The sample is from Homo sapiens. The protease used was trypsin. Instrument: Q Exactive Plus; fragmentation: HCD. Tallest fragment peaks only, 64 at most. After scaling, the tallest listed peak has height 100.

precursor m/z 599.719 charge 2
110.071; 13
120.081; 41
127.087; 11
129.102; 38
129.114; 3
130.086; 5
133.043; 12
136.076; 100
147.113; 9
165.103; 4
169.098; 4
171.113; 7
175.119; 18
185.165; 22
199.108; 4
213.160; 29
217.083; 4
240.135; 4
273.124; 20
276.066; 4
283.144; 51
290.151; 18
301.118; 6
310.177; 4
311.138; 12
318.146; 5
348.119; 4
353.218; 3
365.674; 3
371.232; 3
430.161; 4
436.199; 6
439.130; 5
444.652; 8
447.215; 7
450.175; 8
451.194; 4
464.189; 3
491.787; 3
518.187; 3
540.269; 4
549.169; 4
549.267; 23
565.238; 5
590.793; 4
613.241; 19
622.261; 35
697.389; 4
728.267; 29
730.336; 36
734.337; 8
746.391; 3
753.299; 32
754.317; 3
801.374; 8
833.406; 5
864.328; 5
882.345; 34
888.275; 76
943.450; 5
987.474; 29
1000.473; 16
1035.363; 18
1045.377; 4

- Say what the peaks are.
  175.12 y1 +R, 450.18 y3 +C(+57.02)D, 613.24 y4 +Y, 728.27 y5 +D, 444.65 y6^2+ +C(+57.02), 1035.36 y7 +F, 518.19 y7^2+, 311.14 b2 +YF, 283.14 a2, 439.13 int C(+57.02)DY, 120.08 F immonium, 129.11 R immonium, 133.04 C(cam) immonium, 136.08 Y immonium

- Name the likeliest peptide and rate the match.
  1. YFC(+57.02)DYC(+57.02)DR, very strong, 99%